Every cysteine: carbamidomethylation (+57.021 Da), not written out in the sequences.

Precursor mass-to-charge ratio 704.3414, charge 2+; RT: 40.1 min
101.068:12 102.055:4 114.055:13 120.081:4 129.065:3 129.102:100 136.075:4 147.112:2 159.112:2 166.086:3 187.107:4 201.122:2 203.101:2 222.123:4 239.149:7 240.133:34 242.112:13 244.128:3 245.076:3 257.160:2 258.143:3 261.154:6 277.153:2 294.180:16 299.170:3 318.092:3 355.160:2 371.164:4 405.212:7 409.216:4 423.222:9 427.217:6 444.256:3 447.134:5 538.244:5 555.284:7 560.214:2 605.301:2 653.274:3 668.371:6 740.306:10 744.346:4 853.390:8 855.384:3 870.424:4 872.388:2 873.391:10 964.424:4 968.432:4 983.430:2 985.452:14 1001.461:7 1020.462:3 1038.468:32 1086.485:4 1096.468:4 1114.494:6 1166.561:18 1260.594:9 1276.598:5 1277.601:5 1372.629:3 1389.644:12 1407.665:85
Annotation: 166.09 [y(1) +F], 294.18 [y(2) +K], 423.22 [y(3) +E], 538.24 [y(4) +D], 653.27 [y(5) +D], 740.31 [y(6) +S], 853.39 [y(7) +L], 1038.47 [y(9) +GQ], 1166.56 [y(10) +K], 114.06 [b(1) +[+42.0106]-A], 242.11 [b(2) +Q], 555.28 [b(5) +KGQ], 668.37 [b(6) +L], 870.42 [b(8) +SD], 985.45 [b(9) +D], 1114.49 [b(10) +E], 277.15 [y(2)-NH3], 405.21 [y(3)-H2O], 964.42 [y(8)-NH3], 1020.46 [y(9)-H2O], 1276.60 [y(11)-H2O], 1277.60 [y(11)-NH3], 409.22 [b(4)-H2O], 968.43 [b(9)-NH3], 1407.67 [parent], 299.17 [internal-GQL], 318.09 [internal-SDD], 447.13 [internal-SDDE], 102.06 [imm E], 120.08 [imm F]
What it could be:
  [+42.0106]-AQKGQLSDDEKF, 0.99
Mods: acetylation on the N-terminus
Calculated monoisotopic mass: 1406.6678 Da
Mass error: +0.3 ppm
Backbone bonds with an ion: 10 of 11
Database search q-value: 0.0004
From protein: Myosin-11 (Myh11, O08638)
Residues: 2-13
Protein's organism: Mus musculus
Precursor neutral mass: 1406.668 Da
Order not fixed by the main ion series: G4-Q5

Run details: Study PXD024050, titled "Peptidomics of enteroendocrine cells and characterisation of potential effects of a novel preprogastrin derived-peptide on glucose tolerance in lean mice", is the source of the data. Species sampled: Mus musculus. Proteolytic digestion was not part of the sample preparation. Acquisition was done on Q Exactive.